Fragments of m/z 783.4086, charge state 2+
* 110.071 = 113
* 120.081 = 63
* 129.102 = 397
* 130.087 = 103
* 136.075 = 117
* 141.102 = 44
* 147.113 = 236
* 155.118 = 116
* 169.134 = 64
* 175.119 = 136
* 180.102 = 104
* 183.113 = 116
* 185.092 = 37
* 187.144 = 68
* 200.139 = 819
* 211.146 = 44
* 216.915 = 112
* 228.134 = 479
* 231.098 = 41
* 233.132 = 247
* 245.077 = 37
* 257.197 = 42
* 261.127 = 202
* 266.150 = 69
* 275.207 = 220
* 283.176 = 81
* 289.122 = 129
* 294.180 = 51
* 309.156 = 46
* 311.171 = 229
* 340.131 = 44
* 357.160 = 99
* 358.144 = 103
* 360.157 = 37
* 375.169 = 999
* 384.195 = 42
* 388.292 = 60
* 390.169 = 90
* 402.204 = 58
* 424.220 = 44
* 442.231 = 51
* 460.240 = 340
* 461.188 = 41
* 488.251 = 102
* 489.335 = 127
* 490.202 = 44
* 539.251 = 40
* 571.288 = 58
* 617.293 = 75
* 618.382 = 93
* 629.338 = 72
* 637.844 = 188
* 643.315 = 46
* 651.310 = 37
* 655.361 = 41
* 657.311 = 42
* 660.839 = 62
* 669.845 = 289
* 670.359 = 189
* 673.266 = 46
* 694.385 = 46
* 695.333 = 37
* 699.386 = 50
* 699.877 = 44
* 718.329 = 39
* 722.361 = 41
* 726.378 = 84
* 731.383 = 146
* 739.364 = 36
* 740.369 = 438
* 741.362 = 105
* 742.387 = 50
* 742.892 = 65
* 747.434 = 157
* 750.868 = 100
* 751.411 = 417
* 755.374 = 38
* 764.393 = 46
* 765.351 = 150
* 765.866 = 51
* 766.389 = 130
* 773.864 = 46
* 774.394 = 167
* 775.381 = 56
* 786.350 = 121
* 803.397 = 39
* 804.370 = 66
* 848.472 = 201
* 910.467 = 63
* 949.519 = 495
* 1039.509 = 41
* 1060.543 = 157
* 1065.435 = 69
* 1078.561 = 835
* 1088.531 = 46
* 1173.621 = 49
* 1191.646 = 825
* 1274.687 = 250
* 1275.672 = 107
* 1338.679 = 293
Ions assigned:
147.11	y1
275.21	y2
388.29	y3
489.34	y4
618.38	y5
848.47	y7
949.52	y8
1078.56	y9
1191.65	y10
1338.68	y11
669.85	y11²⁺
228.13	b2
375.17	b3
488.25	b4
617.29	b5
129.10	y1-H2O
130.09	y1-NH3
257.20	y2-H2O
1060.54	y9-H2O
1274.69	y11-CH4SO
637.84	y11-CH4SO²⁺
660.84	y11-H2O²⁺
311.17	b3-CH4SO
357.16	b3-H2O
358.14	b3-NH3
200.14	a2
751.41	p-CH4SO²⁺
231.10	int ET
233.13	int LM(+15.99)-CO
261.13	int LM(+15.99)
390.17	int M(+15.99)IE
461.19	int ETTE
Call: NLM(+15.99)IETTEETIKK
Confidence in the match: very high
Calculated monoisotopic mass: 1564.8018 Da
Precursor error: +0.5 ppm
Intensity explained: 62%
Bonds covered: 10 of 12
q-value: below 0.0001
Observed mass: 1564.803 Da

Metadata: Biological source: Mus musculus. Experimental condition: strain: C57BL/6; material: jejunum enterocytes. Cleaved with trypsin. Fragmentation mode: HCD.